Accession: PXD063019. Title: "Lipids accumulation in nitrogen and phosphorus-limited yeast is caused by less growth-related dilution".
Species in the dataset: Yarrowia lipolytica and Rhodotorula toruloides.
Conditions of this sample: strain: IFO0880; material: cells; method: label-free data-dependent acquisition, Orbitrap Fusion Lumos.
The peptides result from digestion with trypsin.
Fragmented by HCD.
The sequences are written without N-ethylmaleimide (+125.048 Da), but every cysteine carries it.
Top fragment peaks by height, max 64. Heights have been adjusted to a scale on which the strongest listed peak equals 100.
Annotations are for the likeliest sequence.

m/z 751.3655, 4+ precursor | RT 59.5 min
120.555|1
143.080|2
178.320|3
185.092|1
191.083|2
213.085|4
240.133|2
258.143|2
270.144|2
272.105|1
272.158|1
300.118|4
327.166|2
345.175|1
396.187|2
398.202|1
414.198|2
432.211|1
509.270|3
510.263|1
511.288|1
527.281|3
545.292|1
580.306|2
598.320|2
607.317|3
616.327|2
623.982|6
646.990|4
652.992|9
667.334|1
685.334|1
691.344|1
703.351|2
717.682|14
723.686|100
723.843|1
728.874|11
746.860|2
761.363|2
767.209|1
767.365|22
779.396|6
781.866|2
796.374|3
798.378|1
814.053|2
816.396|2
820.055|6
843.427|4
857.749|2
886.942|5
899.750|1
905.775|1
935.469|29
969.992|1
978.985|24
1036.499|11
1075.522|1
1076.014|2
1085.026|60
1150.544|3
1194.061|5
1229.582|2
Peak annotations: SP internal 185.09, PD internal 213.09, SLG-H2O internal 240.13, SLG internal 258.14, b3-H2O 270.14, SLA internal 272.16, PDS internal 300.12, b4-H2O 327.17, b4 345.18, b5-H2O 414.20, b5 432.21, y4 510.26, b6-H2O 527.28, b6 545.29, b7-H2O 598.32, y5 607.32, b7 616.33, y16 3+ 623.98, y17 3+ 652.99, y19 3+ 723.69, y12 2+ 728.87, parent-H2O 4+ 746.86, y20 3+ 767.37, y13 2+ 779.40, y21 3+ 796.37, b9-H2O 816.40, y22 3+ 820.06, y14 2+ 843.43, y23 3+ 857.75, y15 2+ 886.94, y25 3+ 905.78, y16 2+ 935.47, y17 2+ 978.99, y18 2+ 1036.50, y9 1075.52, y19-H2O 2+ 1076.01, y19 2+ 1085.03, y20 2+ 1150.54, y21 2+ 1194.06, y22 2+ 1229.58
Shortlist:
  SSLGSLASMPDSPSQTPQRPSFHPTFSR (confidence 0.99)
Mods: none | Intensity explained: 87% | Cleavages seen: 17 of 27 | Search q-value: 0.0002 | Order not fixed by the main ion series: S1-L3, P17-R19, P20-H23, T25-R28